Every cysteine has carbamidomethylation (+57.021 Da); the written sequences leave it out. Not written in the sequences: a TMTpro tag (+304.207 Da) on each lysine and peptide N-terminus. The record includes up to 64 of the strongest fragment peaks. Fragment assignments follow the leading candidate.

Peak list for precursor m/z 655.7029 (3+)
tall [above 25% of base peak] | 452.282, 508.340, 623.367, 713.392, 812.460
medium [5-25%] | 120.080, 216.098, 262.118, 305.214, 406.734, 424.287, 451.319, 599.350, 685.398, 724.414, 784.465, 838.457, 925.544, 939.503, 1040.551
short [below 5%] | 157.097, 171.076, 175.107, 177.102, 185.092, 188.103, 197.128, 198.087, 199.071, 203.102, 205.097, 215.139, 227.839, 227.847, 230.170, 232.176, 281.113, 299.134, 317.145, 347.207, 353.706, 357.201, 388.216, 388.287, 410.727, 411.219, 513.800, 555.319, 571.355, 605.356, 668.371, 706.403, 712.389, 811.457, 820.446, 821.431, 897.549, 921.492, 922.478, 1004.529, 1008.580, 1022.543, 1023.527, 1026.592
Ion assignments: imm F (120.080); internal TT-CO (175.107); internal TT-H2O (185.092); internal TN-CO (188.103); internal LT-H2O (197.128); internal TN-H2O (198.087); internal TT (203.102); internal LT (215.139); internal TN (216.098); internal FN (262.118); internal TTN-H2O (299.134); intact tag (305.214); internal TTN (317.145); y(4)-H2O++ (353.706); y(5)-H2O++ (410.727); y(5)-NH3++ (411.219); a(1) (424.287); y(1) (451.319); b(1) (452.282); y(2) (508.340); a(2) (571.355); b(2) (599.350); y(3)-H2O (605.356); y(3) (623.367); a(3) (685.398); y(4)-H2O (706.403); b(3) (713.392); y(4) (724.414); a(4) (784.465); b(4) (812.460); y(5)-H2O (820.446); y(5)-NH3 (821.431); y(5) (838.457); a(5) (897.549); y(6)-H2O (921.492); y(6)-NH3 (922.478); b(5) (925.544); y(6) (939.503); b(6)-H2O (1008.580); y(7)-H2O (1022.543); y(7)-NH3 (1023.527); b(6) (1026.592); y(7) (1040.551)
Sequence: FFNVLTTNTDGK
ID confidence: 99%
Modifications: only the fixed ones; Formula: C77[13C]14H143N17[15N]4O26; Monoisotopic mass: 1964.0864 Da; Precursor error: +0.2 ppm; Matched intensity: 89%; Protein: Gamma-glutamyl hydrolase (GGH, Q92820); Species: Homo sapiens; Order not fixed by the main ion series: none

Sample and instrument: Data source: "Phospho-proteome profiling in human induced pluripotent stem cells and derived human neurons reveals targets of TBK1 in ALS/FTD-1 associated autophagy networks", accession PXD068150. The sample originates from Homo sapiens. The sample: method: TMTpro 18-plex, Orbitrap HCD MS2. enzyme=trypsin. Dissociation method: HCD.